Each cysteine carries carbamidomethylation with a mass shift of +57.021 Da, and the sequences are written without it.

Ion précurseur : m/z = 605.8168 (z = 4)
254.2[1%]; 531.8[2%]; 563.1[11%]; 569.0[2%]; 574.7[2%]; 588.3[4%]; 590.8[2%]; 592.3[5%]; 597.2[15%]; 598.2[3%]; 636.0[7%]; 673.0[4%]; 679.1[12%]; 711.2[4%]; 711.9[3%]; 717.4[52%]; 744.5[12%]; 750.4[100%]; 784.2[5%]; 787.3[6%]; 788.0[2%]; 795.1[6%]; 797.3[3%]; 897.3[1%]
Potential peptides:
1. ATVDEIAQHSDFVTLHTPLTPK 0.90
PTMs: none; Calculated monoisotopic mass: 2419.2383 Da; Precursor error: -0.1 ppm; Backbone bonds with an ion: 5 of 21; Species: Staphylococcus aureus; Order not fixed by the main ion series: A1-T2, I6-Q8, H9-K22
Peak annotations: 750.4 [y20^3], 717.4 [y19^3], 744.5 [y20-NH3^3 or y20-H2O^3], 679.1 [y18^3], 636.0 [y17^3], 797.3 [y14^2]

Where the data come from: Organism: Staphylococcus aureus subsp. aureus str. Newman. Sample details: strain: Newman; material: cells; medium: chemically defined medium without methionine; treatment: methionine addition after methionine deprivation; dose: 10 mM methionine. The protease used was trypsin. The fragment scans are low resolution (about ±0.5 m/z).